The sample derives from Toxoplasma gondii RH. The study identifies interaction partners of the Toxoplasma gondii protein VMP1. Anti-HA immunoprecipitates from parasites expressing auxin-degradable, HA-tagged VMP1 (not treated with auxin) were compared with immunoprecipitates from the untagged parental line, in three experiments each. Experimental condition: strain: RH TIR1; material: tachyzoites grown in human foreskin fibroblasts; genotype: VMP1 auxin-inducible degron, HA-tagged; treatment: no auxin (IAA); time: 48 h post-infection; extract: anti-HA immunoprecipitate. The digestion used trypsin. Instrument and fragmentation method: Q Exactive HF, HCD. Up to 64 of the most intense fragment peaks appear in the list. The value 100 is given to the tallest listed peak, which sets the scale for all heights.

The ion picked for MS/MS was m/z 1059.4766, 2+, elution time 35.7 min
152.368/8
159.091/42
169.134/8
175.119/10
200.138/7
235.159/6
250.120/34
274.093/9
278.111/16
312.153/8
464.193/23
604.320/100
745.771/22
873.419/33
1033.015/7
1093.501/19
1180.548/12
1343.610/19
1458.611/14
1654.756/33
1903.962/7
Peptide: NYWPVDYSGYPGDPAGGFR
How sure: 99%
Precursor mass error: +5.1 ppm
Share of listed intensity explained: 83%
Organism: Toxoplasma gondii
Observed mass: 2116.939 Da
Assignments: 175.12 is y1+ +R, 604.32 is y6+, 873.42 is y9+ +PGD, 1093.50 is y11+ +GY, 1180.55 is y12+ +S, 1343.61 is y13+ +Y, 1458.61 is y14+ +D, 1654.76 is y16+ +PV, 278.11 is b2+ +NY, 464.19 is b3+ +W, 250.12 is a2+, 312.15 is internal-PVD, 159.09 is Imm-W